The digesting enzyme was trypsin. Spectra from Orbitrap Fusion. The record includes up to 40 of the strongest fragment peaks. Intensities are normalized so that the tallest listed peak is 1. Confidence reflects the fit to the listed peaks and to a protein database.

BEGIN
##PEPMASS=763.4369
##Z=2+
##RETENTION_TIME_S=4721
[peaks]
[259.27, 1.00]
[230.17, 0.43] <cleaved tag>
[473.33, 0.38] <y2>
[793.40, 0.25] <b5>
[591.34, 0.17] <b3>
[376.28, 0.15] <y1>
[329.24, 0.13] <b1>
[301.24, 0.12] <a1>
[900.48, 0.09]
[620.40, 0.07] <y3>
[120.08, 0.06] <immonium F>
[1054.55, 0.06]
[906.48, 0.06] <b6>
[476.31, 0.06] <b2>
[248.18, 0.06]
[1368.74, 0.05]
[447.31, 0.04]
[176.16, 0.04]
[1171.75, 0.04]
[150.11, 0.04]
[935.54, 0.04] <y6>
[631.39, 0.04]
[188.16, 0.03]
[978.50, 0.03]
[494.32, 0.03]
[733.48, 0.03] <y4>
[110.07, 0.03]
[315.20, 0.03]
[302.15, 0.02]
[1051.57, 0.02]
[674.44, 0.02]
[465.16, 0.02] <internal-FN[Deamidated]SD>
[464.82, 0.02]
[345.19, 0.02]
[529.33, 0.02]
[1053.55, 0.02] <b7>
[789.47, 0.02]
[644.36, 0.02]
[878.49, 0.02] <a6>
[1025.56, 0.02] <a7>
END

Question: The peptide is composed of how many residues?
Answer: 9 residues.

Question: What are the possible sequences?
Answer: [TMT6plex]-VFN[Deamidated]SDIFPK[TMT6plex]
Confidence: confident

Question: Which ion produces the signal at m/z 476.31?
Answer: m/z 476.31 is b2: the first 2 residues (VF), charge 1+.